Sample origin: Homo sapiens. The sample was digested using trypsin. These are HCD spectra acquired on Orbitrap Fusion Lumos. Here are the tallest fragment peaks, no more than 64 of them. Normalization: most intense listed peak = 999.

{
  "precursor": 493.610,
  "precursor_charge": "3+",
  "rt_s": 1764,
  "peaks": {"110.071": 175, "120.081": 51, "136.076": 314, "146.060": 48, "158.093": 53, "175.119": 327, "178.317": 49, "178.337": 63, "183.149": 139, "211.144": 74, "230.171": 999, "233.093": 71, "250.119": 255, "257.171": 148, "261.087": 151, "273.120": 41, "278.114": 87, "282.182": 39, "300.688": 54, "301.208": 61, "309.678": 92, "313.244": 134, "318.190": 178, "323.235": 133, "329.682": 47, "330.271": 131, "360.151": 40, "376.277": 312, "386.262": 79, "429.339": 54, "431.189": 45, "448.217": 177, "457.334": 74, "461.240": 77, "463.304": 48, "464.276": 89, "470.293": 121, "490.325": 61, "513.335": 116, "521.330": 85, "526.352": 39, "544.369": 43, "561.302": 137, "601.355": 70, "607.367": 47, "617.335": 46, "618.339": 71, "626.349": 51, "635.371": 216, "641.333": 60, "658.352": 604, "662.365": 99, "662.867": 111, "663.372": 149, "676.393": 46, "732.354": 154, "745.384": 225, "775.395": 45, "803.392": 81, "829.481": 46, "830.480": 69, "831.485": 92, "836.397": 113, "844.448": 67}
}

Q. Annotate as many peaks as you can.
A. 175.119 is y1 | 448.217 is y4 | 561.302 is y5 | 658.352 is y6 | 329.682 is y6^2 | 745.384 is y7 | 844.448 is y8 | 601.355 is y9^2 | 278.114 is b2 | 635.371 is b3 | 318.190 is b3^2 | 158.093 is y1-NH3 | 273.120 is y2-NH3 | 360.151 is y3-NH3 | 431.189 is y4-NH3 | 641.333 is y6-NH3 | 261.087 is b2-NH3 | 618.339 is b3-NH3 | 309.678 is b3-NH3^2 | 250.119 is a2 | 607.367 is a3 | 183.149 is int PL-CO | 211.144 is int PL | 282.182 is int PLA | 429.339 is int K(+229.16)V-CO | 457.334 is int K(+229.16)V | 521.330 is int YK(+229.16) | 526.352 is int K(+229.16)VS-H2O | 544.369 is int K(+229.16)VS | 136.076 is imm. Y | 230.171 is whole tag

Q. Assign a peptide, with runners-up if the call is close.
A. NYK(+229.16)VSPLASDR
Match probability: 0.99

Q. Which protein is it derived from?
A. RelA-associated inhibitor (PPP1R13L, Q8WUF5), residues 312 to 322.

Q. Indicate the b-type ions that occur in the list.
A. b2 and b3.

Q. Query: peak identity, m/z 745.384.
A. The peak at m/z 745.384 is assigned to y7, which represents the last 7 residues (SPLASDR), charge 1+.

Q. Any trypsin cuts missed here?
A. 1 altogether: after K3.